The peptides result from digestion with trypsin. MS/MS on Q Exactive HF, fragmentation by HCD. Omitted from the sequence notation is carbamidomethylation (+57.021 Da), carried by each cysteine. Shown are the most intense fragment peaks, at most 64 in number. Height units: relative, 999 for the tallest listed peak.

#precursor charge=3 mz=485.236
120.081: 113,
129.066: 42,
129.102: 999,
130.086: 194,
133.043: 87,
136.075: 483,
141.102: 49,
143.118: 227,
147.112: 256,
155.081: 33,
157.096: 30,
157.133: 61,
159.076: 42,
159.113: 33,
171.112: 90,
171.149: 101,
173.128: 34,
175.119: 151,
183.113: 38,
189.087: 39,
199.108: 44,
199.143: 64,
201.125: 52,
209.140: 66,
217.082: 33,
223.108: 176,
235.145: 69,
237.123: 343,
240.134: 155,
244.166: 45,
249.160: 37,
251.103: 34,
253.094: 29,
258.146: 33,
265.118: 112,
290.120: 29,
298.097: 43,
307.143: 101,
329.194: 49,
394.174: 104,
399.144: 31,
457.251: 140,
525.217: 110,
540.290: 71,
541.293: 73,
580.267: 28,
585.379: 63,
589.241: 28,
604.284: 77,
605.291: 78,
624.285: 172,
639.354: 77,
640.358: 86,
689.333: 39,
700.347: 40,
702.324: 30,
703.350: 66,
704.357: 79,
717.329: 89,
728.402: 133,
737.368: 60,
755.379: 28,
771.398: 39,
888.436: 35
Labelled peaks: y1 +K 147.112, y2 +C 307.143, y3 +S 394.174, y4 +M 525.217, y5 +V 624.285, y6 +I 737.368, b6 580.267, b7 +H 717.329, y1-H2O 129.102, y1-NH3 130.086, y2-NH3 290.120, b2-NH3 199.108, a7 689.333, imm. C(cam) 133.043, imm. Y 136.075
Top hit: KSYGGSHIVMSCK, secure, 99%
Chemical formula: C61H100N18O19S2 | Calculated mass: 1452.6854 Da | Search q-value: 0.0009 | Neutral mass: 1452.686 Da | Order not shown by the fragments: K1-S6